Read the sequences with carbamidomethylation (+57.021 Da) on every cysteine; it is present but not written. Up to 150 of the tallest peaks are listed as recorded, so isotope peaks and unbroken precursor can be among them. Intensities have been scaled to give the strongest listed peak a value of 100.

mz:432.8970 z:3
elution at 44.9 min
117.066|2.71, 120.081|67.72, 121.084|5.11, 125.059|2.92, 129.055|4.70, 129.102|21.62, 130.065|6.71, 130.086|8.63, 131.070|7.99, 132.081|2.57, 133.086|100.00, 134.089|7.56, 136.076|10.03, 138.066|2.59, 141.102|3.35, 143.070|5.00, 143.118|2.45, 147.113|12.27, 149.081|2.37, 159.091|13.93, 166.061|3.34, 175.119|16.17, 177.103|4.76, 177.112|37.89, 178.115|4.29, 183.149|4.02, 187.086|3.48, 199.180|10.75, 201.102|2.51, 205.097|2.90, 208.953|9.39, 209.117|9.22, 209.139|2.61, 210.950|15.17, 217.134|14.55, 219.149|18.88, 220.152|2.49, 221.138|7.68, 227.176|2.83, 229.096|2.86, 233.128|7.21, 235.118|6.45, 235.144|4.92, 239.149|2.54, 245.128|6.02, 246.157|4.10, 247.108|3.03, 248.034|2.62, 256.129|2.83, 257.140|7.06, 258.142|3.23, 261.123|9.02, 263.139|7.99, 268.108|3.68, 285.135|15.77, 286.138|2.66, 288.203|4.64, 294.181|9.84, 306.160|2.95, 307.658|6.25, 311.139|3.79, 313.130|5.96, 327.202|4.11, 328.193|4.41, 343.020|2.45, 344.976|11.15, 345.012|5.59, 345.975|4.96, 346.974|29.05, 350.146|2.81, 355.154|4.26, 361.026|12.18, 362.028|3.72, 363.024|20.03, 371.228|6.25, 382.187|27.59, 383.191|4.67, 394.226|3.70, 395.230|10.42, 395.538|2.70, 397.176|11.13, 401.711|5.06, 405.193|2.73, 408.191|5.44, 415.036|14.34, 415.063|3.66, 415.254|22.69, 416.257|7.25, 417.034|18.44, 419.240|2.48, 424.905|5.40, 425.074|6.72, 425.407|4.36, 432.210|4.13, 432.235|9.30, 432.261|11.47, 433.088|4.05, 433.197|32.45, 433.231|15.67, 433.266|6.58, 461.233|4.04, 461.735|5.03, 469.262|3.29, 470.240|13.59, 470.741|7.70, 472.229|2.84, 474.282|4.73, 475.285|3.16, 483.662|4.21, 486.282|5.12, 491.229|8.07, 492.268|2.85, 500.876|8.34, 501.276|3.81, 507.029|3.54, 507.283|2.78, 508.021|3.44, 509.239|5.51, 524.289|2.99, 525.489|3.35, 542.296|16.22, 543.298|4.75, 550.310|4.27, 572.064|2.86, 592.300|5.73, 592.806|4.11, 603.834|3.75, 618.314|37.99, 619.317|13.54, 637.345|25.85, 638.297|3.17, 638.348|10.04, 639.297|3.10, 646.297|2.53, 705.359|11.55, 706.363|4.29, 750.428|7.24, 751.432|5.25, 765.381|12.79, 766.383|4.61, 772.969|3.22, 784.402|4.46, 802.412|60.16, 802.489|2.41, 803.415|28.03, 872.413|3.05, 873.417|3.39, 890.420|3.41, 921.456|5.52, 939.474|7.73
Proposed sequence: IPFHPYFTFK, probability 99%
Modified residues: none
Formula: C68H89N13O13
Calculated mass: 1295.6703 Da
Precursor error: -0.9 ppm
Backbone bonds with an ion: 8 of 9
Order taken from the database: P2-F3
Annotation: 147.113: y1+ | 294.181: y2+ | 395.230: y3+ | 542.296: y4+ | 705.359: y5+ | 802.412: y6+ | 401.711: y6++ | 939.474: y7+ | 470.240: y7++ | 592.300: y9++ | 129.102: y1-H2O+ | 130.086: y1-NH3+ | 524.289: y4-H2O+ | 263.139: y4-NH3++ | 784.402: y6-H2O+ | 921.456: y7-H2O+ | 461.233: y7-H2O++ | 183.149: a2+ | 382.187: int. PFH | 408.191: int. PYF | 509.239: int. PYFT | 120.081: imm. F | 136.076: imm. Y | 121.084: imm. F M+1 | 383.191: int. PFH M+1 | 470.741: y7++ M+1 | 543.298: y4+ M+1 | 592.806: y9++ M+1 | 706.363: y5+ M+1 | 803.415: y6+ M+1

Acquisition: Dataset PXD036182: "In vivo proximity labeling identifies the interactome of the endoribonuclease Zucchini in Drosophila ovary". The sample under study is from Drosophila melanogaster. Recorded for this sample: material: ovary; extract: streptavidin-enriched biotinylated peptides. Peptides were generated by digestion with trypsin. Mass spectrometer: Orbitrap Eclipse. Fragmentation method: HCD.